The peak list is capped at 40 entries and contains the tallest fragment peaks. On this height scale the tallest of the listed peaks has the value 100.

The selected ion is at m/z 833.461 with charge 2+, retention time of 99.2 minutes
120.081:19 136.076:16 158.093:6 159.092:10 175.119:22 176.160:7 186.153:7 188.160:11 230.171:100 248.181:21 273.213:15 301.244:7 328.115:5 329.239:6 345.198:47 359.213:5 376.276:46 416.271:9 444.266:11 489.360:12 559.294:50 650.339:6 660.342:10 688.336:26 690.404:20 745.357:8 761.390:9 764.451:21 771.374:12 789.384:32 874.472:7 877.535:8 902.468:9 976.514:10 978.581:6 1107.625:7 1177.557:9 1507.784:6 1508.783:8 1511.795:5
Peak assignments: 230.17 (tag ion), 376.28 (y1), 789.38 (b5), 764.45 (y4), 771.37 (b5-H2O), 489.36 (y2), 1177.56 (b8), 902.47 (b6), 877.54 (y5), 874.47 (a6), 359.21 (b1)
Putative IDs: {"[TMT6plex]-EGVC[Carbamidomethyl]NLQM[Oxidation]LK[TMT6plex]": 0.99}
Neutral mass: 1664.907 Da
Order not fixed by the main ion series: G2-N5, Q7-M8

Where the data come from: Source organism: Mus musculus. Experimental condition: material: spinal cord, Triton X-100 insoluble fraction; extract: 0.5% Triton X-100 insoluble fraction. Proteolytic enzyme: trypsin. These spectra were measured on Orbitrap Fusion Lumos.